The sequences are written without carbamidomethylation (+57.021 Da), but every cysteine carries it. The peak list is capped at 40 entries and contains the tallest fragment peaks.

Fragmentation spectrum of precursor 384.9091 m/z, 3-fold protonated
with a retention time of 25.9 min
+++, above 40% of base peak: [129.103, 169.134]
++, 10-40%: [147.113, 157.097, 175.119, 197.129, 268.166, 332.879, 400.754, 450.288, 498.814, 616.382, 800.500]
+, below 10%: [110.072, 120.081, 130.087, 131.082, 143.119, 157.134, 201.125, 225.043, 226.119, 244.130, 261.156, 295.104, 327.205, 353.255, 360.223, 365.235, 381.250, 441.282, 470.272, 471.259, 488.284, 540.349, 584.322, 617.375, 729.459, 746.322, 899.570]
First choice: GVPVAIKQVNK [99%]
Chemical formula: C52H93N15O14 | Monoisotopic mass: 1151.7026 Da | Precursor mass error: +2.4 ppm | Bond coverage: 9 of 10 | Source protein: Proto-oncogene serine/threonine-protein kinase mos (MOS, P00540) | Organism: Homo sapiens
Labelled peaks: 129.10 [a2], 130.09 [y1-NH3], 131.08 [y2^2], 147.11 [y1], 157.10 [b2], 169.13 [int VP-CO], 197.13 [int VP], 244.13 [y2-NH3], 261.16 [y2], 268.17 [int PVA], 332.88 [y9^3], 360.22 [y3], 365.24 [y6^2], 381.25 [int PVAI], 400.75 [y7^2], 441.28 [int AIKQ], 450.29 [y8^2], 470.27 [y4-H2O], 471.26 [y4-NH3], 488.28 [y4], 498.81 [y9^2], 616.38 [y5], 729.46 [y6], 800.50 [y7], 899.57 [y8]

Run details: Source organism: Homo sapiens. The protease used was trypsin. Fragmented by HCD.